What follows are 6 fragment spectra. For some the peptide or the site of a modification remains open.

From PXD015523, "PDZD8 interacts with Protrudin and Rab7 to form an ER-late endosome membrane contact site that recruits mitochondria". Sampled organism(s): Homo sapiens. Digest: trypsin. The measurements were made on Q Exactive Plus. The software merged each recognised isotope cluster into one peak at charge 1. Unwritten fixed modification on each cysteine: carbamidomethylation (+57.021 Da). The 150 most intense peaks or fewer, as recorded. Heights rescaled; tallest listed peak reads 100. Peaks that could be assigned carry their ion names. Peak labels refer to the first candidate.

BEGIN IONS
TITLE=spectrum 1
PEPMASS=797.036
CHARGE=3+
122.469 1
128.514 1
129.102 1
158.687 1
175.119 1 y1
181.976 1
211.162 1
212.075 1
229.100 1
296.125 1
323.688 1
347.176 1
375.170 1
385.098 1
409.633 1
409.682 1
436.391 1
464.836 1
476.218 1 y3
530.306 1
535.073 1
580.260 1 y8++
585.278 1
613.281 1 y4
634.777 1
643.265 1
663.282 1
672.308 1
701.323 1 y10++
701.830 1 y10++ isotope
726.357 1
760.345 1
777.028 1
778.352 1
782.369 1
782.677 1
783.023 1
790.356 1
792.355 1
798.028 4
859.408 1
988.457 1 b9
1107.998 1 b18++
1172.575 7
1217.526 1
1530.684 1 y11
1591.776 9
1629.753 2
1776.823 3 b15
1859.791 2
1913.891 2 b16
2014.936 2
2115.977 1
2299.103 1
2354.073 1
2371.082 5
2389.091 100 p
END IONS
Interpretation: GKTESEAREIEHVM[+15.9949]YHDWR, 60%

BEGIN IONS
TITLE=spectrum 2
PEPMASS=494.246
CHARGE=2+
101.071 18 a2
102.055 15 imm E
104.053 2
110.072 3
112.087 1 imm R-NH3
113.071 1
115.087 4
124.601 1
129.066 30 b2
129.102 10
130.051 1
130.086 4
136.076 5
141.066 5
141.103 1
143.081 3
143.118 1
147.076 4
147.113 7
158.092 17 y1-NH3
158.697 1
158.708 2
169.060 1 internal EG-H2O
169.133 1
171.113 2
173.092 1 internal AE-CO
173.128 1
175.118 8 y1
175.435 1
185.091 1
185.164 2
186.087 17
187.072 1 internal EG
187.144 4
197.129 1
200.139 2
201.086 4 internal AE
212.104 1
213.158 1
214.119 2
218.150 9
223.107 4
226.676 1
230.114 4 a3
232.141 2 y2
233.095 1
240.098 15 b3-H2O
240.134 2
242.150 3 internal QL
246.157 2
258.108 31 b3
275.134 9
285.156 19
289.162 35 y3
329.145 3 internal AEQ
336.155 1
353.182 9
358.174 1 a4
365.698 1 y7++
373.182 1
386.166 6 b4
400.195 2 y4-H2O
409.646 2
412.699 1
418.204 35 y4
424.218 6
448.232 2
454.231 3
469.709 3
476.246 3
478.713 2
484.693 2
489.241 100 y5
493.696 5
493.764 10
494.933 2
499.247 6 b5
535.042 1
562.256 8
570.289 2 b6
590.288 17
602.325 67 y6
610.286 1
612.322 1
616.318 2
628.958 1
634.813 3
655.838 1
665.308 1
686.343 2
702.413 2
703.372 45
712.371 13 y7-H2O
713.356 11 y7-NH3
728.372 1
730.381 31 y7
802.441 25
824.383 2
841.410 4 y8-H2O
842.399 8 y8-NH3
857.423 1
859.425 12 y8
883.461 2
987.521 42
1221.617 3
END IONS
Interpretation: GAEQLAEGGR, 99%
Calculated monoisotopic mass: 986.4781 Da
Backbone bonds with an ion: 8 of 9
Source protein: RNA cytosine C(5)-methyltransferase NSUN2 (NSUN2, Q08J23)
Species: Homo sapiens
Order not shown by the fragments: G1-A2

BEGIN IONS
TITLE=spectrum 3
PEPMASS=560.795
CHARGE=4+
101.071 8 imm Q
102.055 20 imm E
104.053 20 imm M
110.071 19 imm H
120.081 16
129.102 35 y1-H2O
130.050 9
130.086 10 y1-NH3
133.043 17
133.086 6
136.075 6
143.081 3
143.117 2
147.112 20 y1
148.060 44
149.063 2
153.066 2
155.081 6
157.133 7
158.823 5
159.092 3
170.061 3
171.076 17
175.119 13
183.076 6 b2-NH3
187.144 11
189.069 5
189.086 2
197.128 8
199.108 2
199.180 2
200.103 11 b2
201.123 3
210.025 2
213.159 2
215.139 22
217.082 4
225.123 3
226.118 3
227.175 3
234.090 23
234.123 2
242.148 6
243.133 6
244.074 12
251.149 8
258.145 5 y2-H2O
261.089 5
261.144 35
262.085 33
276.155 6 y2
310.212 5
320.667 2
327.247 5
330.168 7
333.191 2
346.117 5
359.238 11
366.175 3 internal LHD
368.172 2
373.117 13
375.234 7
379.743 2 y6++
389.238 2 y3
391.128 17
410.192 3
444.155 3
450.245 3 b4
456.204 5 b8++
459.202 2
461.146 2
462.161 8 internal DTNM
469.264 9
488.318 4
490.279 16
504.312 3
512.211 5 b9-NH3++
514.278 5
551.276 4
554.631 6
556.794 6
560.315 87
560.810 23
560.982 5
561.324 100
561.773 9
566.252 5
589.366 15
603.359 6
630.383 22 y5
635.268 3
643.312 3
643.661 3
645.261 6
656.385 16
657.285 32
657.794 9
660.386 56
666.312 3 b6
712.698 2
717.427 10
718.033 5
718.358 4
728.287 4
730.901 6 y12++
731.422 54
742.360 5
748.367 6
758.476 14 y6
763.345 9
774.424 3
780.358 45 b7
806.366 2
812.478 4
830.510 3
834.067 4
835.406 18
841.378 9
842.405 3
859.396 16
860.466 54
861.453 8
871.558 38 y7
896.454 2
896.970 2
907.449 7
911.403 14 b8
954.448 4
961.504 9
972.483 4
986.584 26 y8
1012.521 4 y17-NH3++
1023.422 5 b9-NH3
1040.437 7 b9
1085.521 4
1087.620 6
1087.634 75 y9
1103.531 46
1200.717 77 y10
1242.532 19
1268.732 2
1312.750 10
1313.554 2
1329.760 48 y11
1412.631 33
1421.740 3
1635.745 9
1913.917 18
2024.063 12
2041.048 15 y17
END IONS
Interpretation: AQLHDTNMELTDLKLQLEK, 99%
Calculated monoisotopic mass: 2239.1518 Da
Backbone bonds with an ion: 14 of 18
Source protein: Protein phosphatase 1 regulatory subunit 12A (PPP1R12A, O14974)
Species: Homo sapiens
Order not shown by the fragments: A1-Q2, L3-H4, D5-T6, L15-Q16

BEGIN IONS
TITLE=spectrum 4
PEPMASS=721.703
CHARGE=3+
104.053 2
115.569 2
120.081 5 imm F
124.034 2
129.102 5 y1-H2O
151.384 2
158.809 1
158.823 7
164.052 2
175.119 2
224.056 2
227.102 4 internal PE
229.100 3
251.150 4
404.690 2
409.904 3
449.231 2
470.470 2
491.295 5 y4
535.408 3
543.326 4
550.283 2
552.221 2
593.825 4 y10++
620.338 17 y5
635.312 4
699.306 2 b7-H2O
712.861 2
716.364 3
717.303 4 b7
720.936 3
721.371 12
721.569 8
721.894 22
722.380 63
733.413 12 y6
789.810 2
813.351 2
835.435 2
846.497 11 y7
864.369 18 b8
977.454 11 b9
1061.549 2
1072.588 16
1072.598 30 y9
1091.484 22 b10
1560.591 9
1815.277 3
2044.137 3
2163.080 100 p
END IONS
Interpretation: KGEESEGFLNPELLETSRK, 90%
Calculated monoisotopic mass: 2162.0855 Da
Backbone bonds with an ion: 8 of 18
Source protein: E3 ubiquitin-protein ligase RBBP6 (RBBP6, Q7Z6E9)
Species: Homo sapiens
Order not shown by the fragments: K1-G7, P11-E12, T16-K19

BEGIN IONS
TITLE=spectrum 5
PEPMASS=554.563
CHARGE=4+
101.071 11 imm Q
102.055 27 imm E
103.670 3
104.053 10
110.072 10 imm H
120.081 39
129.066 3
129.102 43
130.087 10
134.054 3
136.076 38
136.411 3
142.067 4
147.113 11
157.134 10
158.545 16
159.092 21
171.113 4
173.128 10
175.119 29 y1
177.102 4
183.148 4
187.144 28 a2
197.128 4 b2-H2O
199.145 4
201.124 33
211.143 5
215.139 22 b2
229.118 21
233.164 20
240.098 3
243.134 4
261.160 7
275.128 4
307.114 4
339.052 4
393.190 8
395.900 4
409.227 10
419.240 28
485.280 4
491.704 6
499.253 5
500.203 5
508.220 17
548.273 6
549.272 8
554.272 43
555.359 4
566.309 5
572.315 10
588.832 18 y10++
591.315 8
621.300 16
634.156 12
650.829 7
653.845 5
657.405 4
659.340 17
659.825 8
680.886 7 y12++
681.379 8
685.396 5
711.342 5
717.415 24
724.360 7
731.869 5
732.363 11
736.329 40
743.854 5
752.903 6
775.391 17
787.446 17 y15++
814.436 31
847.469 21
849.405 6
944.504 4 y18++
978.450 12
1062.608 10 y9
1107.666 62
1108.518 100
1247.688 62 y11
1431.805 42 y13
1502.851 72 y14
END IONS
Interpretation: ITLGEQAAALANPHDRVVALR, 99%
Calculated monoisotopic mass: 2214.2233 Da
Backbone bonds with an ion: 10 of 20
Source protein: Probable E3 ubiquitin-protein ligase HERC1 (HERC1, Q15751)
Species: Homo sapiens
Order not shown by the fragments: I1-T2, G4-Q6, P13-L20

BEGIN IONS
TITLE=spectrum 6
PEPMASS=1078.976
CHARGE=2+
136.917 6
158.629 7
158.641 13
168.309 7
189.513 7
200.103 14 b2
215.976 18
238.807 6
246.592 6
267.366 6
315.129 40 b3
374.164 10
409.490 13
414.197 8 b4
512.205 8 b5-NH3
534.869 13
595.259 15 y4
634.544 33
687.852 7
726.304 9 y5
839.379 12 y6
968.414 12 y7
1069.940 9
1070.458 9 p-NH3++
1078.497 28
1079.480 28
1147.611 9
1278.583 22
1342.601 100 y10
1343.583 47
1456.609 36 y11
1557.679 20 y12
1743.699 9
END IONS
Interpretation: AQDVDATNPNYEIMCM[+15.9949]IR, 80% or AQDVDATNPNYEIM[+15.9949]CMIR, 10%
The fragments leave the site open.
Source protein: Kinesin-like protein KIF2A (KIF2A, O00139)
Species: Homo sapiens